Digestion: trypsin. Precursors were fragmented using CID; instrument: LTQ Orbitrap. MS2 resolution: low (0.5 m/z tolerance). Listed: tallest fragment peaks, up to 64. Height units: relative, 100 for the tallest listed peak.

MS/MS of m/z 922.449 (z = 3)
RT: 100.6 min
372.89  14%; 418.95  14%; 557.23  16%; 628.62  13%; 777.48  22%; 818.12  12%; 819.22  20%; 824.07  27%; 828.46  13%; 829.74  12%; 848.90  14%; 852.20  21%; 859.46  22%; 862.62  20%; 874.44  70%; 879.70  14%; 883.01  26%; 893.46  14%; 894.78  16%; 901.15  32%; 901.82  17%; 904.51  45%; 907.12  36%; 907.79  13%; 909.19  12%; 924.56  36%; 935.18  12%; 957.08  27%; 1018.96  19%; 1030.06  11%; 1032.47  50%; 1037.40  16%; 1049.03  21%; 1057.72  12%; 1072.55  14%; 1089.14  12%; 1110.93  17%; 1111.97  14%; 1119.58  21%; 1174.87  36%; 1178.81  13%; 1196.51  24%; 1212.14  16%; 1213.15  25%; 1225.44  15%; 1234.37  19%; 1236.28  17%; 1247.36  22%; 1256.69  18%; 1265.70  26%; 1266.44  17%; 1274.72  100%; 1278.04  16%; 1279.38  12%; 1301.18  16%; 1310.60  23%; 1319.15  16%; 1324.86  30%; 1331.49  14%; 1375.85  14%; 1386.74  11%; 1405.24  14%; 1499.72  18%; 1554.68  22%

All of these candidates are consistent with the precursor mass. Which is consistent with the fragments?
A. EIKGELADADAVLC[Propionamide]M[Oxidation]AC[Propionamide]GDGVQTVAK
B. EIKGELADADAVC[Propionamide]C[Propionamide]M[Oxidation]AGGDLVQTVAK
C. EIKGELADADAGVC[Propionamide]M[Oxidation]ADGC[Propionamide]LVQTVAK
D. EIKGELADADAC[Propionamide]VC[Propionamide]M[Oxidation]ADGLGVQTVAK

It's A: EIKGELADADAVLC[Propionamide]M[Oxidation]AC[Propionamide]GDGVQTVAK. Matched b and y ion counts: 16 for A, 10 for B, 7 for C and 9 for D.

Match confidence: 0.99
Peak labels:
557.23,b5 or b11^2
777.48,y14^2
824.07,b15^2
828.46,a8
859.46,b16^2
862.62,y16^2
874.44,y9
879.70,y25^3
1032.47,b19^2
1110.93,b21^2
1119.58,y11
1174.87,b22^2
1225.44,b23^2
1265.70,b24-H2O^2
1266.44,y12
1274.72,b24^2
1301.18,b25-H2O^2
1499.72,b14